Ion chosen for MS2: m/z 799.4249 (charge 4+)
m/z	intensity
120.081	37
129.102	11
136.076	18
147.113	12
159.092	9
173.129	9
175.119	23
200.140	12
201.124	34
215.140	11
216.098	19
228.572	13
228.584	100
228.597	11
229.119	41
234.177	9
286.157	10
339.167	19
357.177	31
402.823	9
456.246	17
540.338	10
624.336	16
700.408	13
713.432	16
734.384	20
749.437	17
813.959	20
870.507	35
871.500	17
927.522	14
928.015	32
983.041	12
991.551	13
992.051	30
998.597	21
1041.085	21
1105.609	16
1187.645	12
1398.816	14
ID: DLQVSVESQQVQQVEVEATVKPELTAALR - 90%
Modified residues: none
Elemental formula: C137H232N38O49
Matched intensity: 50%
Cleavages seen: 11 of 28
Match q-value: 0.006
Source protein: Peripherin (PRPH, P41219)
Protein positions: 238-266
Protein's organism: Homo sapiens
Precursor neutral mass: 3193.670 Da
Fragment annotation: 175.119 is y1, 201.124 is a2, 215.140 is internal-LT, 216.098 is internal-SQ, 229.119 is b2, 339.167 is b3-H2O, 357.177 is b3, 456.246 is b4, 540.338 is y10-H2O^2, 624.336 is b6-H2O, 749.437 is y14^2, 813.959 is y15^2, 870.507 is y8, 927.522 is y17^2, 983.041 is y18-NH3^2, 991.551 is y18^2, 992.051 is y18^2+i, 998.597 is y9, 1041.085 is y19^2

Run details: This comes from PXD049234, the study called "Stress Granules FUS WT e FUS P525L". Organism: Homo sapiens. Conditions of this sample: material: stress granule immunoprecipitate; genotype: FUS P525L; treatment: anti-GFP pull-down (GFP-G3BP1); stress: sodium arsenite 0.5 mM. Proteolytic enzyme: trypsin. MS/MS on Orbitrap Exploris 480, fragmentation by HCD.